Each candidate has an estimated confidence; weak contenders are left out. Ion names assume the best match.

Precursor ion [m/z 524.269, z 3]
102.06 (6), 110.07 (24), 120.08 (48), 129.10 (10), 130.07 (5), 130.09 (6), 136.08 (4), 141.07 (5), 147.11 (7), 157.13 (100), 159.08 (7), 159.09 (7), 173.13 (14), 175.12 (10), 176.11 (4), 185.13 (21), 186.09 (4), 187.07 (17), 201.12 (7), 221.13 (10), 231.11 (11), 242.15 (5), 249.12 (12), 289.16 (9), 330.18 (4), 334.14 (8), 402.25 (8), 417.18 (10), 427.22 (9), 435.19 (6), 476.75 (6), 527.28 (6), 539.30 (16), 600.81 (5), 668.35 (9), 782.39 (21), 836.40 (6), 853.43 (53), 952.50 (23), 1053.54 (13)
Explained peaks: 157.13 -> a2+, 853.43 -> y7+, 120.08 -> Imm-F, 110.07 -> Imm-H, 952.50 -> y8+, 782.39 -> y6+, 185.13 -> b2+, 187.07 -> internal-GE, 539.30 -> y4+, 173.13 -> internal-TV-CO, 1053.54 -> y9+, 249.12 -> internal-FT, 231.11 -> internal-FT-H2O, 175.12 -> y1+, 221.13 -> internal-FT-CO, 427.22 -> y7++, 668.35 -> y5+, 289.16 -> y2+, 402.25 -> y3+, 334.14 -> internal-GEF, 159.08 -> internal-GE-CO, 201.12 -> internal-TV, 476.75 -> y8++, 527.28 -> y9++, 435.19 -> internal-GEFT, 836.40 -> y7-NH3+, 102.06 -> Imm-E, 242.15 -> b3+, 600.81 -> y10++, 186.09 -> internal-AN
ID: AIGEFTVANEHLNR
Estimated confidence: almost certain, 99%
Could also be: n/a
Theoretical neutral mass: 1569.7900 Da; Matched intensity: 89%; Cleavages seen: 12 of 13; Protein: CG16985 protein (BcDNA:RE30174, Q9VZZ6); Observed mass: 1569.785 Da

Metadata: Sample organism: Drosophila melanogaster. Enzymatic digestion was performed using trypsin. Instrument: Q Exactive; fragmentation: HCD.